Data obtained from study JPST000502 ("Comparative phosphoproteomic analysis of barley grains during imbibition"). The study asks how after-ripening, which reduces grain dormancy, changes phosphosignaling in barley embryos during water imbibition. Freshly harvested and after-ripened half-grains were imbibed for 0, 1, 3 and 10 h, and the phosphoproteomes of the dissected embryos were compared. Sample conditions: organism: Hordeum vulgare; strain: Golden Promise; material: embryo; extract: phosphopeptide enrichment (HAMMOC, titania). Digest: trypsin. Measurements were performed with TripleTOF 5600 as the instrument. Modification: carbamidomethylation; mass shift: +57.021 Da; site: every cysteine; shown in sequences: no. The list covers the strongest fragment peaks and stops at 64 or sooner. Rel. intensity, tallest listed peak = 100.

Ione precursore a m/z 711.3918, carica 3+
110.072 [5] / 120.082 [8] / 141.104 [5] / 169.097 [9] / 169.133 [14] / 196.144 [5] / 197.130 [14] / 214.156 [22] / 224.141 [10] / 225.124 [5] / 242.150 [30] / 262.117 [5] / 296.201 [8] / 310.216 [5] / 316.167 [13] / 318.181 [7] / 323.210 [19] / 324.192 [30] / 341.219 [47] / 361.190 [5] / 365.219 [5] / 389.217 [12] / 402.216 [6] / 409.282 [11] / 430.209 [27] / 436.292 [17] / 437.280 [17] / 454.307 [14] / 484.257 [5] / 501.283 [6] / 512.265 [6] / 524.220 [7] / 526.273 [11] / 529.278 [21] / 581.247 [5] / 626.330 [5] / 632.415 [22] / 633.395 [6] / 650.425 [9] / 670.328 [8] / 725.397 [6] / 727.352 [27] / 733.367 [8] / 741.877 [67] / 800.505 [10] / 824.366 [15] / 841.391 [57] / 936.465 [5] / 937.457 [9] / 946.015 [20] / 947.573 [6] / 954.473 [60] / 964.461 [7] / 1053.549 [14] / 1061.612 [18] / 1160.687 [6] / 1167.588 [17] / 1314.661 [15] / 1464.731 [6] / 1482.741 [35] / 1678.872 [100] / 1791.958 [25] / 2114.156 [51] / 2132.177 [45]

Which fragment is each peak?
  318.181 y3 +GNK
  389.217 y4 +A
  526.273 y5 +H
  670.328 y7 +GS
  727.352 y8 +G
  841.391 y9 +N
  954.473 y10 +I
  1053.549 y11 +V
  1167.588 y12 +N
  1314.661 y13 +F
  1482.741 y15 +PA
  741.877 y15++
  1678.872 y17 +PV
  1791.958 y18 +L
  946.015 y19++ +V
  242.150 b2 +QL
  341.219 b3 +V
  454.307 b4 +L
  650.425 b6 +PV
  824.366 y9-NH3
  936.465 y10-H2O
  937.457 y10-NH3
  1464.731 y15-H2O
  733.367 y15-NH3++
  224.141 b2-H2O
  225.124 b2-NH3
  323.210 b3-H2O
  324.192 b3-NH3
  436.292 b4-H2O
  437.280 b4-NH3
  632.415 b6-H2O
  633.395 b6-NH3
  800.505 b8-H2O
  947.573 b9-H2O
  1061.612 b10-H2O
  1160.687 b11-H2O
  214.156 a2
  2132.177 p
  141.104 internal PA-CO
  169.097 internal PA
  169.133 internal PV-CO
  197.130 internal PV
  262.117 internal FN
  316.167 internal PAF
  361.190 internal FNV
  365.219 internal PVPA
  409.282 internal VLPV
  430.209 internal PAFN
  529.278 internal PAFNV
  626.330 internal PVPAFN
  110.072 immonium H
  120.082 immonium F

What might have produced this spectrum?
QLVLPVPAFNVINGGSHAGNK
Probability correct: 99%
Other candidates: none

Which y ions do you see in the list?
y3, y4, y5, y7, y8, y9, y10, y11, y12, y13, y15, y17, y18 and y19.

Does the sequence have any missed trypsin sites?
The peptide contains none.